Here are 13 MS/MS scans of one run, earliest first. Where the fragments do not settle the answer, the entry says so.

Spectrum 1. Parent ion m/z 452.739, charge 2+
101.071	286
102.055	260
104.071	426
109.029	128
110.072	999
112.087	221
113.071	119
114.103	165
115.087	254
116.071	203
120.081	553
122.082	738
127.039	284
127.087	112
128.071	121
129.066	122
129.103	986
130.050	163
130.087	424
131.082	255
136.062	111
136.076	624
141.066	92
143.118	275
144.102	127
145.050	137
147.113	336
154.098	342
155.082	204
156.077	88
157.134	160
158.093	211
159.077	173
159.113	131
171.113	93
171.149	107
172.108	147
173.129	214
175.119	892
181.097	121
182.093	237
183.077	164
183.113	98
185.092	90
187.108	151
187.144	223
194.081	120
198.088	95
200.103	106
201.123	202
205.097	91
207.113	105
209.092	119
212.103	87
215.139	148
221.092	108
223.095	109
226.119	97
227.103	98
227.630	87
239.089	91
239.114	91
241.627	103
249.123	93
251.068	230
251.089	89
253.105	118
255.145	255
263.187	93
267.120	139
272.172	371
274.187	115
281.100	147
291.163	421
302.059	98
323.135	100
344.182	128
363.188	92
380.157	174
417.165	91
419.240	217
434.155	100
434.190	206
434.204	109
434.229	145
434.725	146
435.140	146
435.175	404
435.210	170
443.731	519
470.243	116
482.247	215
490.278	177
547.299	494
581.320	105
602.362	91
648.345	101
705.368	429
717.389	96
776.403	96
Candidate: QAGTGAFPR (0.99)
Share of listed intensity explained: 27%
Peaks accounted for: y1 175.119; imm(F) 120.081; precursor-H2O++ 443.731; y5 547.299; y7 705.368; y2 272.172; a1 101.071; y2-NH3 255.145; b2-H2O 182.093; imm(R-NH3) 112.087; y3 419.240; y1-NH3 158.093; y4 490.278; b2-NH3 183.077; a2 172.108; y7-H2O++ 344.182; b2 200.103; y6 648.345; y8 776.403; b3-H2O 239.114

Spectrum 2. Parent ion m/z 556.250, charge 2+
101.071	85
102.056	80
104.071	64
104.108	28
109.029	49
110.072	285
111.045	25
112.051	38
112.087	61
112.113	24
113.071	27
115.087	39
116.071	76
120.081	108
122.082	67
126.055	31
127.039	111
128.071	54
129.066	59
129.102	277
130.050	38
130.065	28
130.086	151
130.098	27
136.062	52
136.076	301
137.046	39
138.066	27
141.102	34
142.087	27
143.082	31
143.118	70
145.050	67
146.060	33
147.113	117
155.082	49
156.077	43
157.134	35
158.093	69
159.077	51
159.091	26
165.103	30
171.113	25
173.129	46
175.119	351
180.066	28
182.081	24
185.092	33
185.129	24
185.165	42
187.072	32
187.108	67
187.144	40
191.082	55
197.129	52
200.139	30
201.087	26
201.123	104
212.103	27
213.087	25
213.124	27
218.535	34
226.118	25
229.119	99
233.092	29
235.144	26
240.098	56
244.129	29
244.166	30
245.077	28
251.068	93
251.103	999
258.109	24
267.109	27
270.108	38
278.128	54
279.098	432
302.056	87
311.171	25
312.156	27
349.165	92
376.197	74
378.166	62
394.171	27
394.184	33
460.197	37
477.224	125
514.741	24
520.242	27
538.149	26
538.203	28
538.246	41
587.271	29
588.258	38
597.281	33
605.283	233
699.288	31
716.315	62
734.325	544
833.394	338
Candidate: DYVEQQACR (0.99)
Share of listed intensity explained: 53%
Peaks accounted for: a2 251.103; y6 734.325; b2 279.098; y1 175.119; y7 833.394; imm(Y) 136.076; y5 605.283; y4 477.224; int. VE-CO 201.123; int. VE 229.119; y3 349.165; imm(Q) 101.071; imm(E) 102.056; y1-NH3 158.093; y6-H2O 716.315; b3 378.166; imm(R-NH3) 112.087; int. EQ-H2O 240.098; y2 278.128; y5-NH3 588.258; y4-NH3 460.197; int. YVEQ 520.242; int. EQ 258.109

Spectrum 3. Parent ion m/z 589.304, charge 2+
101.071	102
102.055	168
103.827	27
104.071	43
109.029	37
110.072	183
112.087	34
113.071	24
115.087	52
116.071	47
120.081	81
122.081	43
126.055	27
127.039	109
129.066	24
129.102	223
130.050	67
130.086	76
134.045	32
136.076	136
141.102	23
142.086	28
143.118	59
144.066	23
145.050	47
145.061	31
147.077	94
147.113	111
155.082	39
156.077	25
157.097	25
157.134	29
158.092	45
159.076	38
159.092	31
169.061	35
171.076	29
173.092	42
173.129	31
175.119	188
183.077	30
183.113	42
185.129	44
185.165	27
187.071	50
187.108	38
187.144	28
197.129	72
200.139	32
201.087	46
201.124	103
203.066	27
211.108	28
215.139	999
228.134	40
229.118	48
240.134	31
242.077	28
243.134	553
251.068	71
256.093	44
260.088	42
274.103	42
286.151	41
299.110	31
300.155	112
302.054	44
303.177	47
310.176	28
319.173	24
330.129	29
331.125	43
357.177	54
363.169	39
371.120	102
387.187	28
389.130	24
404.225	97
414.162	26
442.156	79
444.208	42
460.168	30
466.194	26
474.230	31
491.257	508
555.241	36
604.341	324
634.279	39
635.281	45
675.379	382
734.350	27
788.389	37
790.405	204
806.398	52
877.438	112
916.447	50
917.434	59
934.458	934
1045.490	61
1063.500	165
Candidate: LEGSDALSTRQ via the M+1 peak (0.90)
Share of listed intensity explained: 65%
Peaks accounted for: a2 215.139; y9 934.458; b2 243.134; y4 491.257; y6 675.379; y5 604.341; y7 790.405; imm(E) 102.055; y10 1063.500; b3 300.155; y8 877.438; int. LS 201.124; imm(Q) 101.071; y3 404.225; y1 147.077; y1-NH3 130.050; y10-H2O 1045.490; y9-NH3 917.434; int. EG 187.071; y9-H2O 916.447; y2 303.177; int. AL 185.129; int. EGS-H2O 256.093; int. GSDA 331.125; int. EGS 274.103; int. GSD 260.088; int. LS-H2O 183.113; y2-NH3 286.151; int. EG-CO 159.076; b6-H2O 555.241; int. EG-H2O 169.061; imm(R-NH3) 112.087; int. LS-CO 173.129; y4-NH3 474.230; int. GS 145.061; int. AL-CO 157.134; int. GSD-H2O 242.077; b4 387.187; int. SD 203.066; y1-H2O 129.066; int. EGSD 389.130

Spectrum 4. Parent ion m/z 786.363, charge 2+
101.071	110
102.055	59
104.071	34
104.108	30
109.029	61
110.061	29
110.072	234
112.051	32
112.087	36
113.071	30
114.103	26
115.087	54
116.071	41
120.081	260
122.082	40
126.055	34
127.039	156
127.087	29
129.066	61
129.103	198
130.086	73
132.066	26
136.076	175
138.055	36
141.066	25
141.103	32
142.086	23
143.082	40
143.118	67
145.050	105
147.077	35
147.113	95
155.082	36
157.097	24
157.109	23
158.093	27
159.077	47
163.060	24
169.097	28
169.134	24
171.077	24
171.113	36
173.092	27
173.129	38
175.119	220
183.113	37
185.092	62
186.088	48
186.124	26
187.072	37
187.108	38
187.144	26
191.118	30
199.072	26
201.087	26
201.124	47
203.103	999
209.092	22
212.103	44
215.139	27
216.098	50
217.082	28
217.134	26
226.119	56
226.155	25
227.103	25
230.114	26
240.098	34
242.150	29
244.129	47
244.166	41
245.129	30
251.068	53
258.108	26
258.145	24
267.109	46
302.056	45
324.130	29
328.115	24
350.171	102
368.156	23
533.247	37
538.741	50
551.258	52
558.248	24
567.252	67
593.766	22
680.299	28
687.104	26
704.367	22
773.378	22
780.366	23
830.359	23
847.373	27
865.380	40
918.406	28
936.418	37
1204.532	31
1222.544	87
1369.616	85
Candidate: EHGVQEGQAGTGAFPS (0.99)
Share of listed intensity explained: 54%
Peaks accounted for: y2 203.103; imm(F) 120.081; imm(H) 110.072; int. GV-CO 129.103; imm(Q) 101.071; y3 350.171; b13 1222.544; b14 1369.616; b12-H2O++ 567.252; y2-H2O 185.092; int. AG 129.066; a1 102.055; b5 551.258; int. GTG 216.098; b11-H2O++ 538.741; int. GQ 186.088; int. GT 159.077; b2 267.109; int. AGT-H2O 212.103; b8 865.380; b9 936.418; b5-H2O 533.247; int. EG 187.072; int. QE-H2O 240.098; b13-H2O 1204.532; int. FP 245.129; b3 324.130; b6 680.299; b9-H2O 918.406; int. GQ-CO 158.093; b8-H2O 847.373; int. AGT 230.114; int. QE 258.108; int. FP-CO 217.134; int. GT-H2O 141.066; int. GV 157.097

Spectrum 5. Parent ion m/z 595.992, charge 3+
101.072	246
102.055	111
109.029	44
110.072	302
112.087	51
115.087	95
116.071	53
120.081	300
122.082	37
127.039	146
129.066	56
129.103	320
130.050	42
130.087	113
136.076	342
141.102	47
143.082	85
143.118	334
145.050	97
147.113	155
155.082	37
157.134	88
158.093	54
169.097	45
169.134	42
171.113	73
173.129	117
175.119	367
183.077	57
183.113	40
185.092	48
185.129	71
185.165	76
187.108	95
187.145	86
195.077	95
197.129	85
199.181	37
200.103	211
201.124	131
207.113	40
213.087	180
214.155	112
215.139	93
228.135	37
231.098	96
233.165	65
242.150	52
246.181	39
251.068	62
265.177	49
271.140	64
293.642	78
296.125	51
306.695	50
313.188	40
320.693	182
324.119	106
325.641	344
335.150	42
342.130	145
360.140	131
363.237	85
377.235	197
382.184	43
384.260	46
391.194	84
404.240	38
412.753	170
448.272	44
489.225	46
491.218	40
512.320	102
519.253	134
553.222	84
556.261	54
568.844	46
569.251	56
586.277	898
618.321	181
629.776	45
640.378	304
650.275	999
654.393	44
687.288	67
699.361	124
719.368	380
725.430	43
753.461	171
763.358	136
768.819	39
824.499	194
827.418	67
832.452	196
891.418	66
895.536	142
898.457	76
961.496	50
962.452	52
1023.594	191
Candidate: VAK[Methyl]AQQLAAQLPAM[Oxidation]C[Carbamidomethyl]R (0.85)
Share of listed intensity explained: 48%
Peaks accounted for: y5 650.275; y5-CH4SO 586.277; y1 175.119; y5++ 325.641; a2 143.118; b6 640.378; imm(Q) 101.072; b7++ 377.235; b8 824.499; b10 1023.594; b6++ 320.693; b7 753.461; b8++ 412.753; b9 895.536; y6 763.358; y6-CH4SO 699.361; b5 512.320; y4 553.222; y5-CH4SO++ 293.642; y8-CH4SO 898.457; b2 171.113; y7-CH4SO 827.418; y7 891.418; int. AAQ 271.140; y1-NH3 158.093; y8 962.452; imm(R-NH3) 112.087; b4 384.260; y4-CH4SO 489.225; b11++ 568.844; b9++ 448.272; y6++ 382.184; y2 335.150; int. QLA 313.188; b8-NH3++ 404.240

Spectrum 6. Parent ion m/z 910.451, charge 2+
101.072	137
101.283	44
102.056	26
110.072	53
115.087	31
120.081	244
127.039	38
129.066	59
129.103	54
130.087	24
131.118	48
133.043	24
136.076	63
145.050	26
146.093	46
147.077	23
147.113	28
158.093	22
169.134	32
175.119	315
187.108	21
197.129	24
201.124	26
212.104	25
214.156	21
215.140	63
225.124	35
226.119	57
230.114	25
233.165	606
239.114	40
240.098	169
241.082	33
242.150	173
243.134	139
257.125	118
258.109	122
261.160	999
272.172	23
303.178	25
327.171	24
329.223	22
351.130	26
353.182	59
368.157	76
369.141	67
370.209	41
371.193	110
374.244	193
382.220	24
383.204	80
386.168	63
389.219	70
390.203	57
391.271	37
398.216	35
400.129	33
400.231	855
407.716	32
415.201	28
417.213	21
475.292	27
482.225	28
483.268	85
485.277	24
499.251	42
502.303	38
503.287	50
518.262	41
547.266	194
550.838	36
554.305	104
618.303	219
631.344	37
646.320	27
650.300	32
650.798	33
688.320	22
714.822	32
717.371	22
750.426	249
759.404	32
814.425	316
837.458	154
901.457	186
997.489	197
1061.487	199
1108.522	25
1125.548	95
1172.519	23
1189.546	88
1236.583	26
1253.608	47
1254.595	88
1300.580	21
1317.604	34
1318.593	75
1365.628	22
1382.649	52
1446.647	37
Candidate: LFLQ[Deamidated]QQC[Carbamidomethyl]SPVAM[Oxidation]PQR (0.60); else LFLQQ[Deamidated]QC[Carbamidomethyl]SPVAM[Oxidation]PQR (0.40)
Peaks accounted for, assuming the first: b2 261.160; y3 400.231; a2 233.165; y7 814.425; y1 175.119; y7-CH4SO 750.426; imm(F) 120.081; y5 618.303; y9 1061.487; y9-CH4SO 997.489; y4 547.266; b3 374.244; y8 901.457; y8-CH4SO 837.458; int. LQ[Deamidated] 243.134; imm(Q) 101.072; int. Q[Deamidated]Q 258.109; int. QQ 257.125; int. LQ[Deamidated]Q 371.193; y5-CH4SO 554.305; y10-CH4SO 1125.548; y10 1189.546; y4-CH4SO 483.268; y3-NH3 383.204; int. LQ[Deamidated]-CO 215.140; int. Q[Deamidated]QQ 386.168; int. PQ 226.119; int. FLQ[Deamidated] 390.203; y12-CH4SO 1382.649; b4 503.287; y11-CH4SO 1253.608; int. LQ[Deamidated]QQ 499.251; int. FLQ[Deamidated]Q 518.262; y12 1446.647; b5 631.344; y11 1317.604; y11-NH3++ 650.798; y12-H2O++ 714.822; int. PV-CO 169.134; y7++ 407.716; b6 759.404; y11-H2O++ 650.300; int. PVAM[Oxidation] 415.201; a4 475.292; y2 303.178; int. Q[Deamidated]Q-CO 230.114; b4-H2O 485.277; int. PV 197.129; y3-H2O 382.220; imm(C(cam)) 133.043; y10-NH3 1172.519; y1-NH3 158.093; y6 717.371; y11-NH3 1300.580

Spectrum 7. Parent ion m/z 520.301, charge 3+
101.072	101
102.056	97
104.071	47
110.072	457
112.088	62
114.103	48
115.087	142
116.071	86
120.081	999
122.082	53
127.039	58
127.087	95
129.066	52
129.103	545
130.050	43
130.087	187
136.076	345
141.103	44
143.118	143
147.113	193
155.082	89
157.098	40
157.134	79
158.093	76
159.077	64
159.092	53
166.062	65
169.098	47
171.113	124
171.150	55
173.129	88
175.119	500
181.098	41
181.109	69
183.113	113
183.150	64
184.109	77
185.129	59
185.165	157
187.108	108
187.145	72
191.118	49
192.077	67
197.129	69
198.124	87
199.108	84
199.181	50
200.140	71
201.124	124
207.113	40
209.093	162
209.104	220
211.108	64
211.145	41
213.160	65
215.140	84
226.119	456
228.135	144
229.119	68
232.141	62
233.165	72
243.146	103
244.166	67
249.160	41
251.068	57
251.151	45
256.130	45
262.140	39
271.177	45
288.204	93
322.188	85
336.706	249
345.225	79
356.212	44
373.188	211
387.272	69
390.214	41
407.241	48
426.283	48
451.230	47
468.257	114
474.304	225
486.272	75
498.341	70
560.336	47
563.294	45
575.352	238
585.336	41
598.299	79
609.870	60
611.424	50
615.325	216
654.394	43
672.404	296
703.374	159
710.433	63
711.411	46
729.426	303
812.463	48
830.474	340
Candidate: NKPQFLTGPTSVLR via the M+1 peak (0.99)
Share of listed intensity explained: 44%
Peaks accounted for: imm(F) 120.081; y1 175.119; b2-NH3 226.119; y8 830.474; y7 729.426; y6 672.404; y6++ 336.706; y5 575.352; y4 474.304; b5 615.325; int. PQF 373.188; b4 468.257; b2 243.146; imm(Q) 101.072; y2 288.204; b3-H2O 322.188; b5-NH3 598.299; y1-NH3 158.093; int. PQFL 486.272; y3 387.272; imm(R-NH3) 112.088; y8-H2O 812.463; b4-NH3 451.230; y7-H2O 711.411; int. TGP 256.130; y2-NH3 271.177; y7-H2O++ 356.212; y6-H2O 654.394

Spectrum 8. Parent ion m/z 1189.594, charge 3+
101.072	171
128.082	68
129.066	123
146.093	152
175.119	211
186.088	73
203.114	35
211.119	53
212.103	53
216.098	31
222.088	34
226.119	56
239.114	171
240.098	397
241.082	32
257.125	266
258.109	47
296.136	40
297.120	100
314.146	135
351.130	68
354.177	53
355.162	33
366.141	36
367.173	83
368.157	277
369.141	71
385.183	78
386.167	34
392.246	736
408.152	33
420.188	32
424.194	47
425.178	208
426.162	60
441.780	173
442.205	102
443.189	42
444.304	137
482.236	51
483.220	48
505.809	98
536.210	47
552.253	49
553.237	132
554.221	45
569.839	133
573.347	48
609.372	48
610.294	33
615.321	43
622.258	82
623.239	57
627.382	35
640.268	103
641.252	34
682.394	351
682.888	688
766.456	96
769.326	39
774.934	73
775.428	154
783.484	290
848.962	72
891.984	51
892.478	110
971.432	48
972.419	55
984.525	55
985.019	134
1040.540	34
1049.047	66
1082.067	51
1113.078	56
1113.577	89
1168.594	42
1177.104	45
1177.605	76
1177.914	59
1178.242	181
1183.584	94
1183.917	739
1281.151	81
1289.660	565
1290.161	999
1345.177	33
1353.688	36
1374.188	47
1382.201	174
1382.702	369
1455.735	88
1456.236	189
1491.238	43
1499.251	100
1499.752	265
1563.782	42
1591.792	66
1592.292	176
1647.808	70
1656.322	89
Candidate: QQQGQSFGQPQQQQGQSFGQ[Deamidated]PQQQVPIEIRR (0.45); else QQQGQSFGQPQQQQGQSFGQPQ[Deamidated]QQVPIEIRR (0.40); else QQQGQSFGQPQQQQGQSFGQPQQ[Deamidated]QVPIEIRR (0.10)
Peaks accounted for, assuming the first: y22++ 13C 1290.161; precursor-NH3+++ 1183.917; y6++ 392.246; y22++ 1289.660; b2-NH3 240.098; y24++ 13C 1382.702; y11++ 682.394; y6 783.484; b3-NH3 368.157; b2 257.125; y26++ 13C 1499.752; y1 175.119; b4-NH3 425.178; y25++ 13C 1456.236; y28++ 13C 1592.292; y24++ 1382.201; y7++ 441.780; b2-H2O 239.114; a1 101.072; y13++ 775.428; y3 444.304; int. QQG 314.146; y17++ 985.019; y9++ 569.839; b5-NH3 553.237; y15++ 892.478; b6-NH3 640.268; b4 442.205; y26++ 1499.251; y8++ 505.809; y6-NH3 766.456; precursor-H2O+++ 1183.584; y19++ 13C 1113.577; y25++ 1455.735; b3-H2O 367.173; y22-NH3++ 1281.151; b3 385.183; y20++ 13C 1177.605; int. QG 186.088; y14++ 848.962; y18++ 1049.047; y28++ 1591.792; y19++ 1113.078; int. QP 226.119; b9-NH3 972.419; int. QPQ 354.177; int. QPQQ 482.236; b5-H2O 552.253; int. PIEIR 609.372; y4 573.347; b9-H2O 971.432; int. Q[Deamidated]PQQ 483.220; b4-H2O 424.194; y20++ 1177.104; y20-NH3++ 1168.594; y23++ 1353.688; y18-NH3++ 1040.540; int. Q[Deamidated]PQ 355.162; y23-NH3++ 1345.177; int. PQQQQ 610.294; int. GQSF 420.188; int. QS 216.098

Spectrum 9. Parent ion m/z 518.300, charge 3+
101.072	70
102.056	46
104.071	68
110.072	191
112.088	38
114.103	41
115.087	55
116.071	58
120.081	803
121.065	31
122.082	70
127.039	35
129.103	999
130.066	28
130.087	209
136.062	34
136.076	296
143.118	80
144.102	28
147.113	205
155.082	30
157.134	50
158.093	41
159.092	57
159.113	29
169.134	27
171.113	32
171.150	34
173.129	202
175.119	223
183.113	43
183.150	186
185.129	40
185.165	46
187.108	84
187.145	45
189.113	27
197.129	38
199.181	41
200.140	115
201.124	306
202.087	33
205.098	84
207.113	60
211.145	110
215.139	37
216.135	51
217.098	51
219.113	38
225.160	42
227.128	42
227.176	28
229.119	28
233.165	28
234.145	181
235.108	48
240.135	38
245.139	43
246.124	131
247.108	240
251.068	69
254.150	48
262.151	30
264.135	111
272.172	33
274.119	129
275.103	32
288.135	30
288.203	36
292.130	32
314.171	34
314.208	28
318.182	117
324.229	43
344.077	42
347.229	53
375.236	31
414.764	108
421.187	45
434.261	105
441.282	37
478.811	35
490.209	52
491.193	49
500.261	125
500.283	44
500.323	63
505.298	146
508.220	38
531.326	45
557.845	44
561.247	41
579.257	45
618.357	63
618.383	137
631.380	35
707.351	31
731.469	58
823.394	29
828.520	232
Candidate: QYFSAKPLLASLSK (0.99)
Share of listed intensity explained: 48%
Peaks accounted for: y1-H2O 129.103; imm(F) 120.081; imm(Y) 136.076; y8 828.520; y1-NH3 130.087; y1 147.113; y2 234.145; y5 505.298; y6 618.383; b2-H2O 274.119; a2 264.135; y8++ 414.764; y4 434.261; a1 101.072; y7 731.469; y3 347.229; y2-H2O 216.135; b3-H2O 421.187; b5-H2O 579.257; y11++ 557.845; int. PLL 324.229; b4-H2O 508.220; y9++ 478.811; y12++ 631.380; b2-NH3 275.103; b2 292.130; b6-H2O 707.351

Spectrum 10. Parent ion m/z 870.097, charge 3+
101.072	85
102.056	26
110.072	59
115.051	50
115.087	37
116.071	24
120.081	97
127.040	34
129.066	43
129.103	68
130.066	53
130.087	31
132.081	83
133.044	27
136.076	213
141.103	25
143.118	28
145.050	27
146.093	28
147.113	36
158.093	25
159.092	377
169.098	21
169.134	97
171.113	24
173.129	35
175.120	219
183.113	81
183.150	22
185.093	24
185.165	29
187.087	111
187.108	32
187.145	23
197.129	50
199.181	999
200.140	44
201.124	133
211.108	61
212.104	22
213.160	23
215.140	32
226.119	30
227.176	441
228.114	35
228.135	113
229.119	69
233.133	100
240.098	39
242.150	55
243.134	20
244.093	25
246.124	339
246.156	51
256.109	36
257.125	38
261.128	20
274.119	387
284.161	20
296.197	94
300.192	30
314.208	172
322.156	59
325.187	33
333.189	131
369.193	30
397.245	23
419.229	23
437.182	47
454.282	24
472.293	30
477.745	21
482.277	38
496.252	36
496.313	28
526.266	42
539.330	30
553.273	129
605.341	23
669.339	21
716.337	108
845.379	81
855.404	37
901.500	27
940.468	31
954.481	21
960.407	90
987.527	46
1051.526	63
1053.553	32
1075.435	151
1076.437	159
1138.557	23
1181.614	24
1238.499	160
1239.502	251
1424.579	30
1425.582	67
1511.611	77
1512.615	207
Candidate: LNPC[Carbamidomethyl]RDALLQQC[Carbamidomethyl]SPVADM[Oxidation]SFLR via the M+1 peak (0.90)
Share of listed intensity explained: 13%
Peaks accounted for: y1 175.120; b2 228.135; imm(F) 120.081; imm(Q) 101.072; y9 1051.526; b2-NH3 211.108; y9-CH4SO 987.527; a2 200.140; y9++ 526.266; y7 855.404; b3 325.187; b9 1053.553; b8 940.468; imm(C(cam)) 133.044; y1-NH3 158.093; b10 1181.614; y10 1138.557; y5-CH4SO 605.341; y5 669.339; y8++ 477.745; y8 954.481

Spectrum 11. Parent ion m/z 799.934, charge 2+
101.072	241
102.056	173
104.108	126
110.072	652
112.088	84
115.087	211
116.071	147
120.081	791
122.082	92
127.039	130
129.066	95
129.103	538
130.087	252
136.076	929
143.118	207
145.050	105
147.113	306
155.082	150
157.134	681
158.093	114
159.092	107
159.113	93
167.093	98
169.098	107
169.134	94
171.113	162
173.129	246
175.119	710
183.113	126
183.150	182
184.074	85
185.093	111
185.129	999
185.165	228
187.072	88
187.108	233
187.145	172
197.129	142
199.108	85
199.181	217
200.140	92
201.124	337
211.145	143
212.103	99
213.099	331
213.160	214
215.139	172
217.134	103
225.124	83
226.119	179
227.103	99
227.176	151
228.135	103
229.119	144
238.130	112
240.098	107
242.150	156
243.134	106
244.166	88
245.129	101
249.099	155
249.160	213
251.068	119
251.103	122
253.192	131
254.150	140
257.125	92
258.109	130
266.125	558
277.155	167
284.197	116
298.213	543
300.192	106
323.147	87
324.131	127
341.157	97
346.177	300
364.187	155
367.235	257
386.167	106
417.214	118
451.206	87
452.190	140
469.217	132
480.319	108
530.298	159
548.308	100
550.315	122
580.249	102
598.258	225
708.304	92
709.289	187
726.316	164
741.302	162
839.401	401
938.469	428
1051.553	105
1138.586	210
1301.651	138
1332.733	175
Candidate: AIIYSIVLQEQQHG (0.99)
Share of listed intensity explained: 40%
Peaks accounted for: b2 185.129; imm(Y) 136.076; a2 157.134; imm(H) 110.072; b3 298.213; y8 938.469; y7 839.401; y2 213.099; int. IYS-H2O 346.177; imm(Q) 101.072; y5 598.258; y10 1138.586; y6-NH3 709.289; imm(E) 102.056; y6 726.316; b5-H2O 530.298; int. IYS 364.187; y4-NH3 452.190; y11 1301.651; y4 469.217; y3-NH3 324.131; int. SIV 300.192; int. QEQ 386.167; y9 1051.553; y5-H2O 580.249; b5 548.308; y3 341.157; y6-H2O 708.304; y3-H2O 323.147; y4-H2O 451.206

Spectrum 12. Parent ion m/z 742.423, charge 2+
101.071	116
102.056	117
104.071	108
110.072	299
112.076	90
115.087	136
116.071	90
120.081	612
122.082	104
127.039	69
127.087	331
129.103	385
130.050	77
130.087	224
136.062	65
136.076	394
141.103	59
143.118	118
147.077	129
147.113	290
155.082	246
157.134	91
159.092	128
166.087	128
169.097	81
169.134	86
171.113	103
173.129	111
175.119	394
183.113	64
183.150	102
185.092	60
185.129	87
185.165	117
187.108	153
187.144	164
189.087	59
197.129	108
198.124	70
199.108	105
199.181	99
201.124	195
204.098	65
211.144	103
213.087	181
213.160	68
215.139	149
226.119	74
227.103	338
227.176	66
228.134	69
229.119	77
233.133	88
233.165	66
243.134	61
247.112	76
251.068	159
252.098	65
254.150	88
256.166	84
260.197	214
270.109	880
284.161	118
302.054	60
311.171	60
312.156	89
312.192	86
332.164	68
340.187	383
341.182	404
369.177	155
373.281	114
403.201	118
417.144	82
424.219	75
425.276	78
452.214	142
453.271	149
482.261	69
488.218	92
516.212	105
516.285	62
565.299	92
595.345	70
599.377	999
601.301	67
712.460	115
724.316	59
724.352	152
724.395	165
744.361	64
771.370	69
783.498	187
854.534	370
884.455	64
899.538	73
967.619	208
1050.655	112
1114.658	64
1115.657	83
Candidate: GPDVM[Oxidation]IAAIPEILK via the M+1 peak (0.99)
Share of listed intensity explained: 47%
Peaks accounted for: y5 599.377; b3 270.109; a4 341.182; y1-H2O 129.103; int. IPE 340.187; y8 854.534; a2 127.087; y1 147.113; b2 155.082; y1-NH3 130.087; y2 260.197; y9 967.619; y7 783.498; b4 369.177; int. IPEI 453.271; b5-CH4SO 452.214; int. M[Oxidation]IAA 403.201; imm(E) 102.056; y6 712.460; y3 373.281; y10-CH4SO 1050.655; b5 516.212; a5 488.218; b6-CH4SO 565.299; int. PDV 312.156; int. IAA 256.166; y10 13C 1115.657; b8 771.370; int. M[Oxidation]IA 332.164; b3-H2O 252.098; b9 884.455; y10 1114.658

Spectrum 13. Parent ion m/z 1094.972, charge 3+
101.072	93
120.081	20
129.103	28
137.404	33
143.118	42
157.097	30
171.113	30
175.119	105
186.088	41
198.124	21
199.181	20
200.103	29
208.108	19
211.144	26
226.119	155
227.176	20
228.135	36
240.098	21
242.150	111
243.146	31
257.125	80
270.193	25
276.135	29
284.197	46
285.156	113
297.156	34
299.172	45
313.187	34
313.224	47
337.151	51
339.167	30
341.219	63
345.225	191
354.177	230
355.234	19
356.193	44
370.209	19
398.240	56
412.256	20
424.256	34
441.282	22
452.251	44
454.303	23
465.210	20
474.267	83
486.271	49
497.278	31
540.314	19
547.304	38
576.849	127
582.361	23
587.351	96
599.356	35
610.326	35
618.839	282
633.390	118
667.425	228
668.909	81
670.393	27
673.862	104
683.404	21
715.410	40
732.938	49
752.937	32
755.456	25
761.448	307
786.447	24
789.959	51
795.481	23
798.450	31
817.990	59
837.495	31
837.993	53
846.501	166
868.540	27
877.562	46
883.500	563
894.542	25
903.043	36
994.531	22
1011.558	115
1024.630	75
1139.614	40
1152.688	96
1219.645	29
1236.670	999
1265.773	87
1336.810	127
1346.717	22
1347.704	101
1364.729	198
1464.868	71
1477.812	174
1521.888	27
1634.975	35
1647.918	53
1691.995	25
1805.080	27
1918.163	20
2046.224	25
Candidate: GVQILRPLFQLAQGLGIIQPQQPAQLEGIR via the M+1 peak (0.99)
Share of listed intensity explained: 92%
Peaks accounted for: y11 1236.670; y8 883.500; b14++ 761.448; y11++ 618.839; int. QPQ 354.177; b6 667.425; y12 1364.729; y3 345.225; y13 1477.812; b16++ 846.501; int. QP 226.119; b12 1336.810; b10++ 576.849; b11++ 633.390; y9 1011.558; b3 285.156; int. QI 242.150; y1 175.119; y12-H2O++ 673.862; y12-NH3 1347.704; y5 587.351; b10 1152.688; imm(Q) 101.072; b11 1265.773; y4 474.267; b12++ 668.909; int. QQ 257.125; b9 1024.630; b13 1464.868; int. VQI 341.219; b15++ 817.990; b4 398.240; y15 1647.918; b16-NH3++ 837.993; int. PLFQ 486.271; b13++ 732.938; b8 877.562; int. LGI 284.197; int. QGL 299.172; int. QGLG 356.193; int. GL-CO 143.118; int. QG 186.088; y6 715.410; y10 1139.614; int. VQ 228.135; b17++ 903.043; int. PLFQL 599.356; b15 1634.975; y11-NH3++ 610.326; int. QLA 313.187; int. QPA 297.156; b14-NH3++ 752.937; y9-H2O++ 497.278; b16-H2O++ 837.495; int. GL 171.113; b2 157.097; int. AQ 200.103; int. FQ 276.135; y11-NH3 1219.645; a2 129.103; b14 1521.888; b17 1805.080; int. PLFQLA 670.393; int. PL 211.144; b16 1691.995; b19 2046.224; y2-H2O 270.193; y7 786.447; int. VQIL 454.303; y9-NH3 994.531; y12-H2O 1346.717; int. QP-CO 198.124; int. GIIQ 412.256; int. IL 227.176; int. IL-CO 199.181; imm(F) 120.081; b18 1918.163; int. LAQG 370.209; int. QIL 355.234

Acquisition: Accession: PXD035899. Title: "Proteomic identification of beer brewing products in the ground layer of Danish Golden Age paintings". Recorded for this sample: material: painting ground layer (canvas). Protease: trypsin. Acquired on Q Exactive HF with HCD.